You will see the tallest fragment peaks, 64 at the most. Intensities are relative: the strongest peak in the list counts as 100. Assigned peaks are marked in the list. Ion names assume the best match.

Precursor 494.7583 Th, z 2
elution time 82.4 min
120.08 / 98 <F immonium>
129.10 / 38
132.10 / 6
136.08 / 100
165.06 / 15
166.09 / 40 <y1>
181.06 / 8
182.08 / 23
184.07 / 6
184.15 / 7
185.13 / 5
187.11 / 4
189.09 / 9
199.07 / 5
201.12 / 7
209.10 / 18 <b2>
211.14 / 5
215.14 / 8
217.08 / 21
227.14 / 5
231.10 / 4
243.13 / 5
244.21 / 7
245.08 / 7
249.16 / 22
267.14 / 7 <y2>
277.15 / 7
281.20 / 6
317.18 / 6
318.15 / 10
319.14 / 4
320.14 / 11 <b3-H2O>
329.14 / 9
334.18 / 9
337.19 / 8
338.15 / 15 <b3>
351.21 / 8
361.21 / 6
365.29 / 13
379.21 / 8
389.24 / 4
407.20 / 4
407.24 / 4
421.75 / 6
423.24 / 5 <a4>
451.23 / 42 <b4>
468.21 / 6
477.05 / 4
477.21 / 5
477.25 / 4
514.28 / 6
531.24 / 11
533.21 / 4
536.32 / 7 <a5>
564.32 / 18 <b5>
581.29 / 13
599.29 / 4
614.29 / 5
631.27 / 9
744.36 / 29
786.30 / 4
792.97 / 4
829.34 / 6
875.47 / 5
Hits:
1. HAELIASTF, confident
PTMs: none; Calculated mass: 987.5025 Da; Explained intensity: 32%; Organism: Homo sapiens; Observed mass: 987.502 Da; Stretches of unproven order: H1-A2, A6-S7

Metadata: Sample from Homo sapiens. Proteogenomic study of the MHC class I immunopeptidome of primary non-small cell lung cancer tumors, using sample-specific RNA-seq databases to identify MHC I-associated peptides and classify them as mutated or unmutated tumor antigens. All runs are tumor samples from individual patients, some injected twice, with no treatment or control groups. Conditions of this sample: material: lung tumor tissue; clinical group: non-small cell lung carcinoma; extract: MHC class I immunoprecipitation (W6/32), eluted peptides. There was no protease digestion in this experiment. Analysis was carried out on orbitrap.